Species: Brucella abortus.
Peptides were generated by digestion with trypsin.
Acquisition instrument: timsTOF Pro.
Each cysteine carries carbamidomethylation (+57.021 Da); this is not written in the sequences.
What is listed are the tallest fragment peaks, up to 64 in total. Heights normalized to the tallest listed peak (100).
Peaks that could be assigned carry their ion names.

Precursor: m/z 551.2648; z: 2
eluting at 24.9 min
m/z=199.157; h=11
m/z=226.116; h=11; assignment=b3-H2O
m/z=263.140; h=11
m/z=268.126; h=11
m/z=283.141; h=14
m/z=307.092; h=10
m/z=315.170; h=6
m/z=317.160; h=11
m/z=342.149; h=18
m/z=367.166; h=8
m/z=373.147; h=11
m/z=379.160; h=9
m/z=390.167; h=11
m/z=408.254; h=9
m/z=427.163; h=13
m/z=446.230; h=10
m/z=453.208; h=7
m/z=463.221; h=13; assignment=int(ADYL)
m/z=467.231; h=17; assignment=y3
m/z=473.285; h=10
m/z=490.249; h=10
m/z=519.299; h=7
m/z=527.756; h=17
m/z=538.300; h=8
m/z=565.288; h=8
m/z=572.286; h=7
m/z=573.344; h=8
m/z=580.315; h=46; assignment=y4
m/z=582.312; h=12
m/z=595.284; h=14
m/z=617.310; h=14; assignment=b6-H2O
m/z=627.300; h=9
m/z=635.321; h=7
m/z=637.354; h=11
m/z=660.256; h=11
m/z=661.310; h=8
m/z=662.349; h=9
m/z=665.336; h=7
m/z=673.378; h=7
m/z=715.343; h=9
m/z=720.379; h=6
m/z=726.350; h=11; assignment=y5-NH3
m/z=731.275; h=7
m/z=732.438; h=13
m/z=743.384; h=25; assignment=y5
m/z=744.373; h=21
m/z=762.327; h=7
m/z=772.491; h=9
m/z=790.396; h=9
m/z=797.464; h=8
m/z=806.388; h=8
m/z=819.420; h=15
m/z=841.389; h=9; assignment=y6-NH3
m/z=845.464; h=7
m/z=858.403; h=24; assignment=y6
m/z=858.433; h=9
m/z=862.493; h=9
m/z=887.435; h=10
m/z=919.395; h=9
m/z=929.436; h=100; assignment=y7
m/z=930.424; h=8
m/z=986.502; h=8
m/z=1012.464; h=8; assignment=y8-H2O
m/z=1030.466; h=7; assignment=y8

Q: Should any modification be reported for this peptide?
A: No modification to report.

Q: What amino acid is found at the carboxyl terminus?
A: Arginine (R).

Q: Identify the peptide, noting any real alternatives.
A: {"ATADYLEYR": 0.99}

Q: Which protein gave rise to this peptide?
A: Pyruvate dehydrogenase complex repressor (BruAb2_0172, Q579R8), residues 99 to 107.

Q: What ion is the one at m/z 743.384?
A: The peak at m/z 743.384 comes from y5, that is, the last 5 residues (YLEYR), charge 1+.

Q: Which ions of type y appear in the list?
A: y3, y4, y5, y6, y7 and y8.